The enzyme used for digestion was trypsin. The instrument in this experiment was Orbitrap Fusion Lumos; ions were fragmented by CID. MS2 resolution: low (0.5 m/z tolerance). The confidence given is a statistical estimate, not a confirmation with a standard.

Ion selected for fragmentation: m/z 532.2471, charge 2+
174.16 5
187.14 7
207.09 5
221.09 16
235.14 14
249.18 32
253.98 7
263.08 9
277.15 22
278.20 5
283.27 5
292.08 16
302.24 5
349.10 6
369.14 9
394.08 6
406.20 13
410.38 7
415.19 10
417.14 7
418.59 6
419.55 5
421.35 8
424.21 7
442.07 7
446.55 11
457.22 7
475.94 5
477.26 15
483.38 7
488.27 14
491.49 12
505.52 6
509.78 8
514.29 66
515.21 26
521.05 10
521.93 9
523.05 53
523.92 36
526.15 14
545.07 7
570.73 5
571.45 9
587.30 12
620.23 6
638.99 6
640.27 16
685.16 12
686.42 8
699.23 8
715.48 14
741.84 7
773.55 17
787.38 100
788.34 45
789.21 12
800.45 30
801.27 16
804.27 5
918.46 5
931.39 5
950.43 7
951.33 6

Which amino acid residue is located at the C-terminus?
Arginine, written R.

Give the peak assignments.
a2+ 249.18 | b2+ 277.15 | y3+ 349.10 | y4+ or b3-H2O+ 406.20 | b3+ 424.21 | y5+ 477.26 | p-H2O++ 523.05 | b4+ 587.30 | y6+ 640.27 | b6+ 715.48 | y7+ 787.38 | y7+ isotope 788.34 | y8+ 950.43

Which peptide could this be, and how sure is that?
{"IYFM(diox)AGSSR": "90%"}

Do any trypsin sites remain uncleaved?
No.